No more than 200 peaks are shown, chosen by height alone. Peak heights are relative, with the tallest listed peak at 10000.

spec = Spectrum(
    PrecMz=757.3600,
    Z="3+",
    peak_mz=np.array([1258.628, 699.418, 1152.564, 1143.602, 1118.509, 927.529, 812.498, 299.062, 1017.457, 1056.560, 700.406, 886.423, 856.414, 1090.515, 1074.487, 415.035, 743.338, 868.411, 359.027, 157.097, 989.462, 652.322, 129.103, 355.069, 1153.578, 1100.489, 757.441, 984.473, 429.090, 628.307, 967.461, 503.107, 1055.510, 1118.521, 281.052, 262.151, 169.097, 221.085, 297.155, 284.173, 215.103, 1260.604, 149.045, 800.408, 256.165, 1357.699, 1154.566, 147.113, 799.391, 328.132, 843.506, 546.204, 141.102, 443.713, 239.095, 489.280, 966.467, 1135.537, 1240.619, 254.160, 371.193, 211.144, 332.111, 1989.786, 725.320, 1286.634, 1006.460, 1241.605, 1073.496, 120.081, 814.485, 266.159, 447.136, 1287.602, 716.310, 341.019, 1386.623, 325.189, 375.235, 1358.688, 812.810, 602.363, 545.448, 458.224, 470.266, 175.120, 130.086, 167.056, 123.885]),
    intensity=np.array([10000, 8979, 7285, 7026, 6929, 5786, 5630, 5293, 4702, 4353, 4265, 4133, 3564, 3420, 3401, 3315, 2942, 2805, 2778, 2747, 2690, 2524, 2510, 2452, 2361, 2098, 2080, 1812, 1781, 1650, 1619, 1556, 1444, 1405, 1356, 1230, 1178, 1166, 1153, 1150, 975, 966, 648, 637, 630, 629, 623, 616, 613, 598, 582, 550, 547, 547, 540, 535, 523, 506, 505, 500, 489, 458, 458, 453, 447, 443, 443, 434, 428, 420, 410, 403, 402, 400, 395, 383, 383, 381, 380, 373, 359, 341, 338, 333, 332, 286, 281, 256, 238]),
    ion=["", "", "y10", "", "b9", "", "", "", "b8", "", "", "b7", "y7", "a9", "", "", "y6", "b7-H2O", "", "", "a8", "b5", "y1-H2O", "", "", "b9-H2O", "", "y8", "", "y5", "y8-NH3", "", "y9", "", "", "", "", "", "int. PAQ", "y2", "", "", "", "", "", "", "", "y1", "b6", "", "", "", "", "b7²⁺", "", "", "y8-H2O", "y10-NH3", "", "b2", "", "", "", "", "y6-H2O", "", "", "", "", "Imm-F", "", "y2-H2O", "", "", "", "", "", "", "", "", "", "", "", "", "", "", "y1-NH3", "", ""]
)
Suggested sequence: RPPWDFSMTPAQLDSQEHK, probability 0.99
Elemental formula: C100H148N28O31S
Calculated mass: 2269.0586 Da
Mass error: -0.2 ppm
Measured neutral mass: 2269.058 Da
Order taken from the database: R1-P2, P3-D5, S15-E17

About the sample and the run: Species listed for the study: Spodoptera frugiperda and Trichoplusia ni. Experimental condition: strain: High Five; material: cells; extract: tryptic peptides, high pH reversed-phase prefractionated; method: MaxQuant Andromeda peak list, HCD FTMS. Proteolysis: trypsin. The software merged each recognised isotope cluster into one peak at charge 1.